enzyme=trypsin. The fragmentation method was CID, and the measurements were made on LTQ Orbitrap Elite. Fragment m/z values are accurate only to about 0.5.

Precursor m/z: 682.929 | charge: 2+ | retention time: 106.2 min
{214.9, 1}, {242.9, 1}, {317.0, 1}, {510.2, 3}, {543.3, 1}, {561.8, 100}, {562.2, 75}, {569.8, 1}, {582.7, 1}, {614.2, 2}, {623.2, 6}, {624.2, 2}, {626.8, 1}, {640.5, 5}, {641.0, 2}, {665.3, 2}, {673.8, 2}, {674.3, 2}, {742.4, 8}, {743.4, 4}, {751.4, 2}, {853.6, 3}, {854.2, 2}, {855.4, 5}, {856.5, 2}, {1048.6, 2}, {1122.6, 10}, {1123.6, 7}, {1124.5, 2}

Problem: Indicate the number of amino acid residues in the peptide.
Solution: The peptide is 14 residues long.

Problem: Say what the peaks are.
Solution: y5+ 543.3, y8+ +GAA 742.4, y9+ +I 855.4, y12+ +PGL 1122.6, y12++ 561.8, b5+ 510.2, b6+ +I 623.2, b8+ +GA 751.4, b11+ +ALL 1048.6, precursor-H2O++ 673.8, b6+ 13C 624.2, y8+ 13C 743.4, y9+ 13C 856.5, y12+ 13C 1123.6

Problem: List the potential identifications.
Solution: IEPGLIGAALLGLK (99%)

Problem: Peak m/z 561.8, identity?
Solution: The ion observed at m/z 561.8 is y12++. It represents the last 12 residues (PGLIGAALLGLK), charge 2+.